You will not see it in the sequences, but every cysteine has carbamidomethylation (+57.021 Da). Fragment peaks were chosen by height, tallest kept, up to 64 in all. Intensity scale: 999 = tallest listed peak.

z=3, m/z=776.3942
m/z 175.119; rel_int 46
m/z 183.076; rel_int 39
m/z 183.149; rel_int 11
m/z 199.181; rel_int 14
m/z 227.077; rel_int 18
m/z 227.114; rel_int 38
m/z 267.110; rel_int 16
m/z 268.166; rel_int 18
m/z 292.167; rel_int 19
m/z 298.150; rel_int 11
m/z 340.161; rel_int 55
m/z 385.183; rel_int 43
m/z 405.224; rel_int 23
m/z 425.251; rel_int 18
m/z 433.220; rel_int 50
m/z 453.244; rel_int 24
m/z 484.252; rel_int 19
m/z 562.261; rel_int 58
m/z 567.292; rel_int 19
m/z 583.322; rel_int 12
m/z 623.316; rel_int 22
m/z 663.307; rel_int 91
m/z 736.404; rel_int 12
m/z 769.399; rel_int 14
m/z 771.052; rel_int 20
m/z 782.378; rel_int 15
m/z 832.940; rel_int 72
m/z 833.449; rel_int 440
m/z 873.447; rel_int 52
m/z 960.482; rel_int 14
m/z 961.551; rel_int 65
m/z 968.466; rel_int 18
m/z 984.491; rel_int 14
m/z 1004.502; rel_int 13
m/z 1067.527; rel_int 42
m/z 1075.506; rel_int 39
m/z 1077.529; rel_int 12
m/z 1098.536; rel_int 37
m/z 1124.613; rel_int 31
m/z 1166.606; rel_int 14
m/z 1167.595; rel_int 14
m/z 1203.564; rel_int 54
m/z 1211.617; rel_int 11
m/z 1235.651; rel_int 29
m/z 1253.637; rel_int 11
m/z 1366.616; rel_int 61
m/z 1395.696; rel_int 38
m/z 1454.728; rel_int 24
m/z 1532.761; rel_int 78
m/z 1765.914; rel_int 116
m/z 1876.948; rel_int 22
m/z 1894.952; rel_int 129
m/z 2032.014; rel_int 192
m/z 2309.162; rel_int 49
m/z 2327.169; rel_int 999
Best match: (+27.99)-GPLHETPISDQYKPLGYLDR (highly likely, 85%)
Modified residues: formylation on the N-terminus
Formula: C105H159N27O33
Calculated mass: 2326.1594 Da
Mass error: +0.6 ppm
Backbone bonds with an ion: 14 of 19
Measured neutral mass: 2326.161 Da
Residues the ladder does not order: G1-P2, P7-I8, G16-D19
Assignments:
m/z 175.119: y1
m/z 623.316: y5
m/z 736.404: y6
m/z 833.449: y7
m/z 961.551: y8
m/z 1124.613: y9
m/z 1454.728: y12
m/z 832.940: y14 2+
m/z 1765.914: y15
m/z 1894.952: y16
m/z 2032.014: y17
m/z 183.076: b2
m/z 433.220: b4
m/z 562.261: b5
m/z 663.307: b6
m/z 873.447: b8
m/z 960.482: b9
m/z 1075.506: b10
m/z 1203.564: b11
m/z 1366.616: b12
m/z 1235.651: y10-NH3
m/z 1876.948: y16-H2O
m/z 268.166: a3
m/z 405.224: a4
m/z 2327.169: p
m/z 267.110: internal HE
m/z 292.167: internal YK

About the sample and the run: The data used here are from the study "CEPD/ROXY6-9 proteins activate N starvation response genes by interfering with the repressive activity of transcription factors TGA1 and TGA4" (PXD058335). Organism(s): Arabidopsis thaliana. Sample details: strain: Col-0; material: root; treatment: biotin 150 µM, 1 h; extract: streptavidin pull-down of biotinylated proteins. Digestion enzyme: trypsin. Run on Q Exactive HF. Multiply charged fragments may be listed at their singly charged m/z, since the data were charge-deconvoluted.